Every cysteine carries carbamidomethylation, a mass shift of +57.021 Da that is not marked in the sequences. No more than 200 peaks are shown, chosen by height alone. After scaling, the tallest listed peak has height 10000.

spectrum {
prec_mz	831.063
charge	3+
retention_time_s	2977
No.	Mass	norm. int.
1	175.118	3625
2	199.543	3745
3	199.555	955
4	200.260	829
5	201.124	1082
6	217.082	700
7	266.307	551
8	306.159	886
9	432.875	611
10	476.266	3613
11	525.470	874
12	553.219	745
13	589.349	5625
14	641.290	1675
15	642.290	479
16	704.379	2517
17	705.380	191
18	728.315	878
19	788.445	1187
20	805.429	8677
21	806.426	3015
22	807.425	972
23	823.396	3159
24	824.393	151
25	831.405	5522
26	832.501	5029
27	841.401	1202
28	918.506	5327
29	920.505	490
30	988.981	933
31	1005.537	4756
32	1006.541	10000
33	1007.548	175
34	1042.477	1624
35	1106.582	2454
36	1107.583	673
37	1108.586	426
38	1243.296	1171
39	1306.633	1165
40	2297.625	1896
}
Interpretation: SSISHESISNNNDTSITDIGLMR - 99%
Mods: none; Chemical formula: C100H167N31O41S; Theoretical neutral mass: 2490.1656 Da; Explained intensity: 60%; Backbone bonds with an ion: 13 of 22; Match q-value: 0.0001; Measured neutral mass: 2490.167 Da; Residues the ladder does not order: S1-E6, S9-N10, N11-D13, G20-L21
Ions assigned: y1 (175.118) | y2 (306.159) | y4 (476.266) | y5 (589.349) | y6 (704.379) | y7 (805.429) | y8 (918.506) | y9 (1005.537) | y10 (1106.582) | b6 (641.290) | b7 (728.315) | b8 (841.401) | b10 (1042.477) | b8-H2O (823.396) | internal SI (201.124) | internal ES (217.082) | b6 isotope (642.290) | y6 isotope (705.380) | y7 isotope (806.426) | y7 2nd isotope (807.425) | b8-H2O isotope (824.393) | y10 isotope (1107.583) | y10 2nd isotope (1108.586)

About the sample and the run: Organism of origin: Schistosoma mansoni. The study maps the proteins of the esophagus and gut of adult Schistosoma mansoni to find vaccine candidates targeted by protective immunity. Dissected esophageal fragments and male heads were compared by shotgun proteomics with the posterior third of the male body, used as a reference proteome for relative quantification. Experimental condition: material: esophageal fragment; time: adult, 45 days after mouse infection. Cleavage enzyme: trypsin.